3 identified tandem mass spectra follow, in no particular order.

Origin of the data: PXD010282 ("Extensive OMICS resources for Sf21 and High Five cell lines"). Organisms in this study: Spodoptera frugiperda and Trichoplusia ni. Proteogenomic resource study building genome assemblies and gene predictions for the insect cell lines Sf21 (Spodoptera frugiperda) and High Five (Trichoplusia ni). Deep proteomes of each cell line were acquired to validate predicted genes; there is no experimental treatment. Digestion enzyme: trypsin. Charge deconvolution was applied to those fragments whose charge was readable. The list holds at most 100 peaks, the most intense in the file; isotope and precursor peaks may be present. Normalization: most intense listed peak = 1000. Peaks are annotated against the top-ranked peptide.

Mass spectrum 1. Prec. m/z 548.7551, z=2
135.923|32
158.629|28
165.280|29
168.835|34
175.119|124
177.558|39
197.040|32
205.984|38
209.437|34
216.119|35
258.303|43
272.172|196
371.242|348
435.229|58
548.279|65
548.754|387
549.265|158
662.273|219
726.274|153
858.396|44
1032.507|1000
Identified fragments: 175.119 y(1), 371.242 y(3), 726.274 b(5), 662.273 b(5)-64, 858.396 b(7)-64, 548.754 parent(2+)
Suggested sequence: C(+57.02)FM(+15.99)RDPVR
Posterior probability: 90%
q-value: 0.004 | Observed mass: 1095.496 Da

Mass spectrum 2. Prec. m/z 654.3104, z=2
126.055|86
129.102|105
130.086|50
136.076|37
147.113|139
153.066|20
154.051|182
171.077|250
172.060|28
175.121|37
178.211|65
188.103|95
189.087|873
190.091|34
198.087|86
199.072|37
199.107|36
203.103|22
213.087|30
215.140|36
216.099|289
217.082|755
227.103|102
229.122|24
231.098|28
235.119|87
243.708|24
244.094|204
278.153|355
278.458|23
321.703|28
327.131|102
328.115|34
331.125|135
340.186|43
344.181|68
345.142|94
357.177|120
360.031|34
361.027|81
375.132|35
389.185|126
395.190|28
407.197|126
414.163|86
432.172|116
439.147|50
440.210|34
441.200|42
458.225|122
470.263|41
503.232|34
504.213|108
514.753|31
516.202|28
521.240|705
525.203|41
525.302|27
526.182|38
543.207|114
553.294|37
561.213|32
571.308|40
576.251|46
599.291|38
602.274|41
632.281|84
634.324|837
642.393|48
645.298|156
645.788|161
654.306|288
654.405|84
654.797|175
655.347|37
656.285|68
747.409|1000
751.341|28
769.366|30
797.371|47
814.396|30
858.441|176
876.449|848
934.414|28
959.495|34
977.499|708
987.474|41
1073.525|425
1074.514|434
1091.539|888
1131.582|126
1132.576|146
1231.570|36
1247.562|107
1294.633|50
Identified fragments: 147.113 y(1), 278.153 y(2), 407.197 y(3), 521.240 y(4), 634.324 y(5), 747.409 y(6), 876.449 y(7), 977.499 y(8), 1091.539 y(9), 217.082 b(2), 331.125 b(3), 432.172 b(4), 561.213 b(5), 129.102 y(1)-18, 130.086 y(1)-17, 389.185 y(3)-18, 503.232 y(4)-18, 504.213 y(4)-17, 858.441 y(7)-18, 959.495 y(8)-18, 1073.525 y(9)-18, 1074.514 y(9)-17, 199.072 b(2)-18, 414.163 b(4)-18, 543.207 b(5)-18, 656.285 b(6)-18, 189.087 a(2), 188.103 internal-NT-28, 198.087 internal-NT-18, 203.103 internal-TE-28, 213.087 internal-TE-18, 216.099 internal-NT, 231.098 internal-TE, 244.094 internal-EN, 327.131 internal-ENT-18, 344.181 internal-TEL, 345.142 internal-ENT, 357.177 internal-LNE, 375.132 internal-NEM, 458.225 internal-NTEL, 470.263 internal-ELLN, 190.091 a(2)+i
Suggested sequence: SENTELLNEMK
Posterior probability: 99%
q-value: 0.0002 | Observed mass: 1306.606 Da

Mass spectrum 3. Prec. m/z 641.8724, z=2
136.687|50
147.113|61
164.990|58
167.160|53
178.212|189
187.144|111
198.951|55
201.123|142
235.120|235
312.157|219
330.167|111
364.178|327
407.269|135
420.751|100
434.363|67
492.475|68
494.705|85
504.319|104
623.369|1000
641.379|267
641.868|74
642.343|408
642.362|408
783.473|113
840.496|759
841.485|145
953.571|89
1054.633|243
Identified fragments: 147.113 y(1), 783.473 y(7), 840.496 y(8), 420.751 y(8)(2+), 953.571 y(9), 1054.633 y(10), 330.167 b(3), 312.157 b(3)-18, 201.123 a(2)
Suggested sequence: EVTIGPNSPIKK
Posterior probability: 90%
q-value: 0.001 | Protein: mRNA export factor GLE1 (LOC113505021, A0A7E5WRT8) | Observed mass: 1281.730 Da